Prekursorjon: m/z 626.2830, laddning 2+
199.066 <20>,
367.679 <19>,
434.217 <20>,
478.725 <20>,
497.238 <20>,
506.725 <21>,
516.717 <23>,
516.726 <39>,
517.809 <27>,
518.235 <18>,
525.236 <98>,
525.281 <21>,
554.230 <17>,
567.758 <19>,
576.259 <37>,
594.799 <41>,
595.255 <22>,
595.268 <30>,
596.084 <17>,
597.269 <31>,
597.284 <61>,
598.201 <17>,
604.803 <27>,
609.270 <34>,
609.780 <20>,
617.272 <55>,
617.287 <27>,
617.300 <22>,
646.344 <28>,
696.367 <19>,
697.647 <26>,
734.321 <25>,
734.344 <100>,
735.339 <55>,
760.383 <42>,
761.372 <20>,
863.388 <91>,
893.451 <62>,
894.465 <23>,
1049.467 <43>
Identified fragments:
367.679 → y5^2+
434.217 → y3
516.726 → y7-NH3^2+
518.235 → b4
525.236 → y7^2+
597.284 → y4
617.272 → parent-H2O^2+
734.344 → y5
863.388 → y6
1049.467 → y7
Plausible peptides: {"TTWEHYQMR": 0.99}
Modifications: none; Monoisotopic mass: 1250.5502 Da; Precursor error: +1.0 ppm; Matched intensity: 40%; Bonds covered: 5 of 8; Protein's organism: Candidatus Lokiarchaeum; Residues whose order the peaks leave open: Q7-R9

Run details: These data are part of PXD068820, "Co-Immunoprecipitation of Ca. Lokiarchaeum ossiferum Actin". The sample was sourced from Candidatus Lokiarchaeum ossiferum. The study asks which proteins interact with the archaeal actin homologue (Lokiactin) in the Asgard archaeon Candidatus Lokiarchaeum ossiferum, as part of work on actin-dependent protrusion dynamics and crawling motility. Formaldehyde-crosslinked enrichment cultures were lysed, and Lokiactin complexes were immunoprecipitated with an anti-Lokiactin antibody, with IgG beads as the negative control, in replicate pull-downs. The sample: material: formaldehyde-crosslinked cell lysate; treatment: IgG beads (control); extract: immunoprecipitation, on-bead digest. Protease for the digest: trypsin. Spectra were acquired on timsTOF HT.